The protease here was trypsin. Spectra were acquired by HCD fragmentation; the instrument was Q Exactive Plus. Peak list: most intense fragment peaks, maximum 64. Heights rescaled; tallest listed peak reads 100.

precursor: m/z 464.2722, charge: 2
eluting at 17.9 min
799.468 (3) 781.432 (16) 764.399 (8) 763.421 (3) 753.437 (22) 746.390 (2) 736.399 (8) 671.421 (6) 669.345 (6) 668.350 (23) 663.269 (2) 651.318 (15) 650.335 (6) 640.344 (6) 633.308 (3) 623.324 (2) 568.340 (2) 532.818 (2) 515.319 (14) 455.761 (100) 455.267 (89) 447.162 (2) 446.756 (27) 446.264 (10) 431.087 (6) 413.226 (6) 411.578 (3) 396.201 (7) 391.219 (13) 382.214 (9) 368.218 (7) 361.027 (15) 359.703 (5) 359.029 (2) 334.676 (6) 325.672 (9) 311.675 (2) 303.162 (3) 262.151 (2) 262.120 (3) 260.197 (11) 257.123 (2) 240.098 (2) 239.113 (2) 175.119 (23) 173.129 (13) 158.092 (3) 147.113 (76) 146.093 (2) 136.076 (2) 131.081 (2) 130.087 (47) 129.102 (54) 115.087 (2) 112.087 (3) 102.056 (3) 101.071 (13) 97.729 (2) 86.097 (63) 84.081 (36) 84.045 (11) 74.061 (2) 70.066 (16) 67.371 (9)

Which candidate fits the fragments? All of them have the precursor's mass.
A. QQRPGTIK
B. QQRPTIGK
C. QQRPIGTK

A - QQRPGTIK.

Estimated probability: 0.98
Peaks accounted for: 70.066 = imm P | 74.061 = imm T | 84.045 = imm Q-NH3 | 84.081 = imm K-NH3 | 86.097 = imm L/I | 101.071 = a1 | 112.087 = imm R-NH3 | 129.102 = y1-H2O | 130.087 = y1-NH3 | 147.113 = y1 | 239.113 = b2-H2O | 240.098 = b2-NH3 | 257.123 = b2 | 260.197 = y2 | 325.672 = b6-H2O^2+ | 334.676 = b6^2+ | 382.214 = b7-H2O^2+ | 391.219 = b7^2+ | 396.201 = b3-NH3 | 413.226 = b3 | 455.267 = p-H2O^2+ | 455.761 = p-NH3^2+ | 515.319 = y5 | 650.335 = b6-H2O | 651.318 = b6-NH3 | 668.350 = b6 | 671.421 = y6 | 753.437 = a7 | 763.421 = b7-H2O | 764.399 = b7-NH3 | 781.432 = b7